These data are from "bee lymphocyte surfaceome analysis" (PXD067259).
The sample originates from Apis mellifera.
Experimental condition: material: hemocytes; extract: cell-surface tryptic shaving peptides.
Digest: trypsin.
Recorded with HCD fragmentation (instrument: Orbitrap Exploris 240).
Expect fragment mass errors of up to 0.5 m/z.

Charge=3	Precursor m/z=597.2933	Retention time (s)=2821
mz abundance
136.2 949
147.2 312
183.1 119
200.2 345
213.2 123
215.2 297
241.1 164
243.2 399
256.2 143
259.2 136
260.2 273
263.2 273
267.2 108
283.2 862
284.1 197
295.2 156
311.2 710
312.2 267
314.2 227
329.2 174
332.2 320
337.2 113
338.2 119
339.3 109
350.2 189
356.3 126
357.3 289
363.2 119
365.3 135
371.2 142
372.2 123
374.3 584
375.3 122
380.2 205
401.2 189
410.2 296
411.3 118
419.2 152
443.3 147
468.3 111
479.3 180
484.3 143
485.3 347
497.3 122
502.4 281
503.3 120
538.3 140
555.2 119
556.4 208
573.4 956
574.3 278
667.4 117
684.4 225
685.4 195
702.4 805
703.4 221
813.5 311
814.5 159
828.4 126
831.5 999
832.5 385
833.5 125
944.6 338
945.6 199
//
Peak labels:
| m/z | ion |
|---|---|
| 831.5 | y7 |
| 573.4 | y5 |
| 136.2 | Y immonium |
| 283.2 | a2 |
| 702.4 | y6 |
| 311.2 | b2 |
| 374.3 | y3 |
| 243.2 | y2-17 |
| 832.5 | y7 13C |
| 485.3 | y4-17 |
| 944.6 | y8 |
| 147.2 | y1 |
| 357.3 | y3-17 |
| 502.4 | y4 |
| 574.3 | y5 13C |
| 260.2 | y2 |
| 684.4 | y6-18 |
| 703.4 | y6 13C |
| 556.4 | y5-17 |
| 945.6 | y8 13C |
| 356.3 | y3-18 |
| 828.4 | b7-18 |
| 375.3 | y3 13C |
| 503.3 | y4 13C |
| 555.2 | b4-18 |
Proposed peptides:
#1 YFFDSSVIEEAQNLK - 0.99
Formula: C82H120N18O27
Theoretical neutral mass: 1788.8570 Da
Matched intensity: 60%
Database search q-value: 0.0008
Protein match: Hexamerin 70c (Hex70c, A0A8U1C2Y4)
Measured neutral mass: 1788.858 Da
Peptide ends: one end was not made by the enzyme
Order taken from the database: Y1-F2, F3-V7